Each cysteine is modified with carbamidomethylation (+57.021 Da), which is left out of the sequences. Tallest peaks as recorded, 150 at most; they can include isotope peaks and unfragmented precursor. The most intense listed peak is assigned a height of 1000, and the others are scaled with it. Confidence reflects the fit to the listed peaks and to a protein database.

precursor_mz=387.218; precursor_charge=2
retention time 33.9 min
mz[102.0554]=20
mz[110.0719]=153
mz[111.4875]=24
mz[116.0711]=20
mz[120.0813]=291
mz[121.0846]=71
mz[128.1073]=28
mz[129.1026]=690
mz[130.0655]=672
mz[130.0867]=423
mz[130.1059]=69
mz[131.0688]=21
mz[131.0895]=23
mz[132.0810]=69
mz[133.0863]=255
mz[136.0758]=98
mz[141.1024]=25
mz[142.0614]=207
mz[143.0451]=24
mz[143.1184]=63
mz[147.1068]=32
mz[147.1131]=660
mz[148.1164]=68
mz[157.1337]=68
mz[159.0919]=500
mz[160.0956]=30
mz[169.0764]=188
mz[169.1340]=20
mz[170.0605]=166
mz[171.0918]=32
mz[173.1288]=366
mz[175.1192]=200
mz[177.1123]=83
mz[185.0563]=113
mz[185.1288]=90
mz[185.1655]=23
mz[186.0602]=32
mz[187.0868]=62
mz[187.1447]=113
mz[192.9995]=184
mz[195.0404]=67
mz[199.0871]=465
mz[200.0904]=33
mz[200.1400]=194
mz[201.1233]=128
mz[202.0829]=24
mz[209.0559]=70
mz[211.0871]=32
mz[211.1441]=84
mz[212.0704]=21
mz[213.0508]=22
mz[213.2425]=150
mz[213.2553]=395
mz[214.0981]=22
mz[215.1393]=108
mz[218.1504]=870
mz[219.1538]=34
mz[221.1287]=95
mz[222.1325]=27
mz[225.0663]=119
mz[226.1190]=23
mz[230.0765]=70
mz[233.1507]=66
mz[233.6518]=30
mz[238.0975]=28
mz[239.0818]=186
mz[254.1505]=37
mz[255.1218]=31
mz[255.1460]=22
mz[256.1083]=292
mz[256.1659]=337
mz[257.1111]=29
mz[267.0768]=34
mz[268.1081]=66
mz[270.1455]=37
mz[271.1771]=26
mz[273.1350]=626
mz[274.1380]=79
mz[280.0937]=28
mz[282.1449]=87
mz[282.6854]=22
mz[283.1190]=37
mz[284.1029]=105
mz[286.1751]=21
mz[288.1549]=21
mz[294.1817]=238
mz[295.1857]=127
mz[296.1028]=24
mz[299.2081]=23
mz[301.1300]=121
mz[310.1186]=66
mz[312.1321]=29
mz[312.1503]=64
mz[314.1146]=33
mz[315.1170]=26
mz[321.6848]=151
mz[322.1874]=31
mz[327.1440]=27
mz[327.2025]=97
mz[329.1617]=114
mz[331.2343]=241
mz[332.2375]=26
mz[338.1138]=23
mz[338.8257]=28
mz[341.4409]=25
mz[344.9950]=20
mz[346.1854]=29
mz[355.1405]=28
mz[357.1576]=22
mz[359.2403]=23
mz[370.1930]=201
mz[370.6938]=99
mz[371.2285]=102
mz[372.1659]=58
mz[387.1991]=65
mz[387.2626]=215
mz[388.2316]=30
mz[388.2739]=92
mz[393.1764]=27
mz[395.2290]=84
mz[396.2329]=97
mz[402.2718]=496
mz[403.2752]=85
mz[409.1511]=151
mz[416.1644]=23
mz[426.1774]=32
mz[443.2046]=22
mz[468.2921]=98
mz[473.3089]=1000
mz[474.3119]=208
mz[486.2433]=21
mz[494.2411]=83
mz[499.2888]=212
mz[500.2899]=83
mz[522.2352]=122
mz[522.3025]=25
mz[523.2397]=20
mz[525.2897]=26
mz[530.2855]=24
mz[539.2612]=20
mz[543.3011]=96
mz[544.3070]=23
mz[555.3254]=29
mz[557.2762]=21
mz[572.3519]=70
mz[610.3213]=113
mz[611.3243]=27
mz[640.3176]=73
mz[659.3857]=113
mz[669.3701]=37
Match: NWAAIAK - secure, 99%
Mods: none; Theoretical neutral mass: 772.4232 Da; Explained intensity: 44%; Bonds covered: 6 of 6; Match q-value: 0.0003; From protein: Nuclear receptor corepressor 1 (NCOR1, O75376); Protein positions: 646-652
Assigned peaks: 147.11 = y1, 218.15 = y2, 331.23 = y3, 402.27 = y4, 473.31 = y5, 659.39 = y6, 301.13 = b2, 372.17 = b3, 443.20 = b4, 129.10 = y1-H2O, 130.09 = y1-NH3, 200.14 = y2-H2O, 201.12 = y2-NH3, 321.68 = y6-NH3(2+), 283.12 = b2-H2O, 284.10 = b2-NH3, 355.14 = b3-NH3, 426.18 = b4-NH3, 539.26 = b5-NH3, 273.14 = a2, 256.17 = int. AAI, 327.20 = int. AAIA, 329.16 = int. WAA, 159.09 = W immonium, 130.11 = y1-H2O 13C, 131.09 = y1-NH3 13C, 148.12 = y1 13C, 160.10 = W immonium 13C, 219.15 = y2 13C, 274.14 = a2 13C, 322.19 = y6-NH3(2+) 13C, 332.24 = y3 13C, 403.28 = y4 13C, 474.31 = y5 13C

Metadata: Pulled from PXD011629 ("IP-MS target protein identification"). Sample conditions: material: SDS-PAGE gel band of immunoprecipitate; treatment: immunoprecipitation with monoclonal antibody; extract: antibody pull-down, in-gel digest. Proteins were cut into peptides with trypsin. Fragmentation: HCD.